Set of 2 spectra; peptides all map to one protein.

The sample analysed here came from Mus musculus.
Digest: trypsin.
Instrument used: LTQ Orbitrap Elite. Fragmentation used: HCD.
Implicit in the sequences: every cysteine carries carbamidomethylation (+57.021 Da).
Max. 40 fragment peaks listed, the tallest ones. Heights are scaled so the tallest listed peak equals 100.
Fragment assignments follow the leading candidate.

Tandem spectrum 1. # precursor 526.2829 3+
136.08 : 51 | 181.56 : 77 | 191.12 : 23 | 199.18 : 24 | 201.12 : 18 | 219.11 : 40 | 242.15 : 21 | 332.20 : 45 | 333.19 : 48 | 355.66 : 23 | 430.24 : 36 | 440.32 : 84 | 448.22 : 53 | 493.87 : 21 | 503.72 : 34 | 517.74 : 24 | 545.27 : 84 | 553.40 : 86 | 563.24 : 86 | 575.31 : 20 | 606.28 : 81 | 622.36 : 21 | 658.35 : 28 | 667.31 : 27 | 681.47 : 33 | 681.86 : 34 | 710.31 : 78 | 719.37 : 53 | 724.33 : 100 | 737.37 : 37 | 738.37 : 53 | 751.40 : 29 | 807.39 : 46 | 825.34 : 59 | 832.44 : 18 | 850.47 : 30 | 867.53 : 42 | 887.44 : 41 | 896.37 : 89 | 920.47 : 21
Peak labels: y3 +GTR = 333.19, y4 +D = 448.22, y5 +D = 563.24, y6 +F = 710.31, y6^2+ = 355.66, y7 +D = 825.34, y8 +A = 896.37, b4 = 440.32, b5 +I = 553.40, b6 +Q = 681.47, b8 +AD = 867.53, y9-H2O^2+ = 503.72
Top candidate: KVLVIQADFDDGTR
Confidence: confident

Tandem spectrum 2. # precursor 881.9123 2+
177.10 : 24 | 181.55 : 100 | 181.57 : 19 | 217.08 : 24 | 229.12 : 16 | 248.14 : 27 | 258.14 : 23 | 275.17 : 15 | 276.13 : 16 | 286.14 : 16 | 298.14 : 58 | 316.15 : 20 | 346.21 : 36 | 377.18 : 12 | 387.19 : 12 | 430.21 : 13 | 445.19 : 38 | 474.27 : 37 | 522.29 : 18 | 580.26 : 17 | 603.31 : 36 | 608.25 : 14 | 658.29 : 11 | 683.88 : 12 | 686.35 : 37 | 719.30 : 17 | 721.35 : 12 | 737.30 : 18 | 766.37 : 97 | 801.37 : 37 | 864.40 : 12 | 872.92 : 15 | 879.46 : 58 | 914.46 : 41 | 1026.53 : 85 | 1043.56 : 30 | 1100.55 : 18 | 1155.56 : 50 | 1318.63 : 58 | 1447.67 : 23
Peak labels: y2 +QK = 275.17, y3 +A = 346.21, y4 +Q = 474.27, y5 +E = 603.31, y6 +Y = 766.37, y7 +I = 879.46, y8 +F = 1026.53, y9 +E = 1155.56, y10 +Y = 1318.63, y11 +E = 1447.67, b2 +DT = 217.08, b3 +V = 316.15, b4 +E = 445.19, b5 +Y = 608.25, b6 +E = 737.30, y2-NH3 = 258.14, b3-H2O = 298.14, b6-H2O = 719.30, a5 = 580.26, precursor-H2O^2+ = 872.92, internal VE = 229.12
Top candidate: DTVEYEFIYEQAQK
Confidence: confident

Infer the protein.
E3 ubiquitin-protein ligase RNF213 (Rnf213, E9Q555).